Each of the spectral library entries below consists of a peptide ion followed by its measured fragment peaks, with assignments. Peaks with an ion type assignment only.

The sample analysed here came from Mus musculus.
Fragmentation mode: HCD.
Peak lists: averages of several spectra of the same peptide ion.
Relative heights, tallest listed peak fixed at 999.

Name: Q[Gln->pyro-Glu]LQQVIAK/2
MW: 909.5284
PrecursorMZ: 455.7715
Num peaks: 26
72.081 221 imm(V)
84.045 364 a1
84.081 232 imm(K-NH3)
86.097 999 imm(L/I)
101.071 700 imm(Q)
129.102 398 y1-H2O
130.086 279 y1-NH3
147.113 692 y1
197.128 876 a2
200.139 231 y2-H2O
201.123 63 y2-NH3
218.150 894 y2
225.123 326 b2
228.134 119 internal-QV
242.149 95 internal-LQ
257.124 147 internal-QQ
331.234 464 y3
341.218 61 internal-QVI
353.182 489 b3
370.208 109 internal-LQQ
430.302 265 y4
481.240 239 b4
541.335 174 y5-NH3
558.361 231 y5
580.308 88 b5
669.393 144 y6-NH3
Assignment confidence: confident

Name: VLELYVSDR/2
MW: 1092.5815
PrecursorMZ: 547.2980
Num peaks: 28
84.045 50 imm(E-H2O)
86.097 999 imm(L/I)
102.055 79 imm(E)
136.076 284 imm(Y)
158.092 40 y1-NH3
175.119 516 y1
185.165 968 a2
213.159 586 b2
215.139 183 internal-LE-CO
225.122 19 internal-LE-H2O
235.143 27 internal-YV-CO
243.134 235 internal-LE
263.139 24 internal-YV
277.154 50 internal-LY
342.201 178 b3
356.217 44 internal-LEL
360.151 97 y3-NH3
377.177 210 y3
388.185 22 internal-ELY-H2O
406.196 50 internal-ELY
459.216 23 y4-NH3
476.246 258 y4
639.308 399 y5
752.392 411 y6
863.428 89 y7-H2O
864.419 41 y7-H2O iso1
881.434 495 y7
994.524 82 y8
Assignment confidence: confident

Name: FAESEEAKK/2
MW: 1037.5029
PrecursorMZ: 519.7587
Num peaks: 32
84.044 15 imm(E-H2O)
84.081 89 imm(K-NH3)
102.054 52 imm(E)
120.080 999 imm(F)
129.101 195 y1-H2O
130.085 44 y1-NH3
147.111 66 y1
173.090 27 internal-AE-CO
191.116 403 a2
199.070 15 internal-ES-H2O
200.138 55 internal-AK
201.085 45 internal-AE
217.080 37 internal-ES
219.111 222 b2
257.195 16 y2-H2O
259.091 17 internal-EE
275.205 72 y2
328.111 24 internal-ESE-H2O
329.178 12 internal-EAK
330.128 14 internal-EEA
346.121 36 internal-ESE
346.242 57 y3
348.154 12 b3
401.698 16 y7-H2O 2+
417.158 30 internal-AESE
457.272 13 y4-H2O
475.284 32 y4
604.323 25 y5
691.356 109 y6
802.386 37 y7-H2O
820.397 150 y7
891.433 98 y8
Assignment confidence: confident

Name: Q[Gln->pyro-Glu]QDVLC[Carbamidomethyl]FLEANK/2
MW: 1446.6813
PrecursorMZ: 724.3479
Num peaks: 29
101.071 52 imm(Q)
102.055 41 imm(E)
120.081 291 imm(F)
129.102 207 y1-H2O
130.086 83 y1-NH3
133.043 43 imm(C(cam))
147.113 152 y1
212.103 75 a2
240.097 319 b2
244.128 52 y2-NH3
261.156 248 y2
274.121 70 internal-LC[Carbamidomethyl]
280.110 52 internal-C[Carbamidomethyl]F-CO
308.106 96 internal-C[Carbamidomethyl]F
332.192 239 y3
338.098 64 b3-NH3
355.124 999 b3
390.205 52 internal-FLE
421.189 167 internal-LC[Carbamidomethyl]F
426.197 653 a4
443.224 71 y4-H2O
454.192 529 b4
461.234 258 y4
550.230 85 internal-C[Carbamidomethyl]FLE
567.276 150 b5
574.318 147 y5
721.386 229 y6
881.417 386 y7
994.502 382 y8
Assignment confidence: confident